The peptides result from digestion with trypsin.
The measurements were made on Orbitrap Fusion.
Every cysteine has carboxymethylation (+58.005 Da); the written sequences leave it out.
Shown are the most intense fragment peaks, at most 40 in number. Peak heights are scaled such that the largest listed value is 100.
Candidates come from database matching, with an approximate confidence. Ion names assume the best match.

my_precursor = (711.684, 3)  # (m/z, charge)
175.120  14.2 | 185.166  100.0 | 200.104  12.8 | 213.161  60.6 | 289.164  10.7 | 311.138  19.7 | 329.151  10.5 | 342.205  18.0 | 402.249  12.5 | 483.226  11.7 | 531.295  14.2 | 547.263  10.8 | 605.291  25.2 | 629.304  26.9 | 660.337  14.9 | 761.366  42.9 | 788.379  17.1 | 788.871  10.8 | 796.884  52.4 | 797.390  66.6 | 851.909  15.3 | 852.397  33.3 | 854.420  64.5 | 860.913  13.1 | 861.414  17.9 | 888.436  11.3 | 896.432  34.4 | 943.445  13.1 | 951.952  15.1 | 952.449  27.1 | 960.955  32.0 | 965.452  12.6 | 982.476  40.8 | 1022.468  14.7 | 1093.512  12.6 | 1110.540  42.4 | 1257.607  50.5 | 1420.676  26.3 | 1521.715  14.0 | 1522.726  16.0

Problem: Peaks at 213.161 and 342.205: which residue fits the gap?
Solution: With a residue mass of 129.043, glutamate (E) matches the gap of 129.044.

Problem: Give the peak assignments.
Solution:
175.120,y1
289.164,y2
402.249,y3
531.295,y4
660.337,y5
797.390,y6
854.420,y7
982.476,y8
1110.540,y9
1257.607,y10
629.304,y10++
1420.676,y11
1521.715,y12
761.366,y12++
796.884,y13++
860.913,y14++
896.432,y15++
960.955,y16++
213.161,b2
342.205,b3
965.452,y8-NH3
483.226,y8-NH3++
1093.512,y9-NH3
547.263,y9-NH3++
851.909,y14-H2O++
852.397,y14-NH3++
951.952,y16-H2O++
952.449,y16-NH3++
185.166,a2
200.104,int. AQ
861.414,y14++ isotope
1522.726,y12 isotope

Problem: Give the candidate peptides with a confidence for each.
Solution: LVEAQATYFQQGHEELNR [99%]

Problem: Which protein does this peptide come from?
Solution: Arf-GAP with coiled-coil, ANK repeat and PH domain-containing protein 1 (Acap1, Q8K2H4), residues 195 to 212.

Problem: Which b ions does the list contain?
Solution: b2 and b3.

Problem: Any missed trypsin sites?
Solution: Zero missed sites.

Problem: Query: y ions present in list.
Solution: y1, y2, y3, y4, y5, y6, y7, y8, y9, y10, y11, y12, y13, y14, y15 and y16.